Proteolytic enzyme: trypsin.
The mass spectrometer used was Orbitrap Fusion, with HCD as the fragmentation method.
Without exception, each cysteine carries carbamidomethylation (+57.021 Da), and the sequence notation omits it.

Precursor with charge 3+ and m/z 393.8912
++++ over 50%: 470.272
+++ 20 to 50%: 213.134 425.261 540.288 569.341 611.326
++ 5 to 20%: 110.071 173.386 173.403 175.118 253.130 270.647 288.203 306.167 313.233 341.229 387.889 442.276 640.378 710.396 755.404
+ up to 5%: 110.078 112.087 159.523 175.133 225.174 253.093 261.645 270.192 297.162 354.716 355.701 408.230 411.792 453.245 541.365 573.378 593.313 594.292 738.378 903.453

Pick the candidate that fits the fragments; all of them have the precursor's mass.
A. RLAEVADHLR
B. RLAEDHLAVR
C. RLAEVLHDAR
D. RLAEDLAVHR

A

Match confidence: 0.99
Fragment assignments:
ion	m/z
y1	175.118
y2	288.203
y3	425.261
y3++	213.134
y4	540.288
y4++	270.647
y5	611.326
y5++	306.167
y6	710.396
y6++	355.701
b2	270.192
b3	341.229
b4	470.272
b5	569.341
b6	640.378
b7	755.404
y4-H2O++	261.645
y5-H2O	593.313
y5-H2O++	297.162
b4-NH3	453.245
b7-NH3	738.378
a3	313.233
a4	442.276
prec-H2O+++	387.889
int. DH	253.093
imm. H	110.071
imm. R-NH3	112.087